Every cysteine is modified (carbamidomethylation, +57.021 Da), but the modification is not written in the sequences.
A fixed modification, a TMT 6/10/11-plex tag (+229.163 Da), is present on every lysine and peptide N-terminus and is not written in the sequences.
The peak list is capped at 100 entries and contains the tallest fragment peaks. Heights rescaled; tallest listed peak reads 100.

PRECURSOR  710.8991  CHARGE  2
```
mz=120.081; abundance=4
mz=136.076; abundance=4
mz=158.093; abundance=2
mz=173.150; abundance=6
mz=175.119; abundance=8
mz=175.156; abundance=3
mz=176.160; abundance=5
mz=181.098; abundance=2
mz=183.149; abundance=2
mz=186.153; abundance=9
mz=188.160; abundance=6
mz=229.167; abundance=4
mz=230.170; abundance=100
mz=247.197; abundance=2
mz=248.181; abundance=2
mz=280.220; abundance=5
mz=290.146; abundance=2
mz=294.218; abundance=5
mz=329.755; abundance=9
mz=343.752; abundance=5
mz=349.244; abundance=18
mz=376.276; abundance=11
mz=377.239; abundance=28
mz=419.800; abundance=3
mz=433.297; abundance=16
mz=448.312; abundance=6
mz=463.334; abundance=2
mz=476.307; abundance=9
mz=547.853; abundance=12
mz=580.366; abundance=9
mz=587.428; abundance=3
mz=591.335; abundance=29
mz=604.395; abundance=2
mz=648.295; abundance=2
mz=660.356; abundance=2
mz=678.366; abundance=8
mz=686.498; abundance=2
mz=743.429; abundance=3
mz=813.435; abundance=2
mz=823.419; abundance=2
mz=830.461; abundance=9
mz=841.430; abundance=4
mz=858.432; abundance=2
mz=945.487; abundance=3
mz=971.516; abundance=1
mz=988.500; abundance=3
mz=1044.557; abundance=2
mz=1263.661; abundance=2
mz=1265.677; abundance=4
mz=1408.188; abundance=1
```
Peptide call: FVDSYFGK
How sure: 0.99
Lower-ranked matches: none close
Formula: C63[13C]8H103N11[15N]2O17
Calculated mass: 1419.7804 Da
Intensity explained: 70%
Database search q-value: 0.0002
Protein match: 60S ribosomal protein L6 (EHUX00137_LOCUS25128, A0A7S3WJL4)
Protein positions: 114-121
Stretches of unproven order: none
Ions assigned:
- 230.170: tag ion
- 591.335: b3
- 377.239: b1
- 349.244: a1
- 433.297: y2
- 376.276: y1
- 830.461: y5
- 476.307: b2
- 580.366: y3
- 678.366: b4
- 448.312: a2
- 136.076: imm Y
- 841.430: b5
- 120.081: imm F
- 945.487: y6
- 743.429: y4
- 988.500: b6
- 660.356: b4-H2O
- 1044.557: y7
- 823.419: b5-H2O
- 813.435: y5-NH3

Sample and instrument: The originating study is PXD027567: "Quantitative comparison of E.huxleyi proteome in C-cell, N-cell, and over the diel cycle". The biological material was derived from Emiliania huxleyi. Digestion of the proteins employed trypsin. Spectra were acquired by HCD fragmentation; the instrument was Q Exactive HF.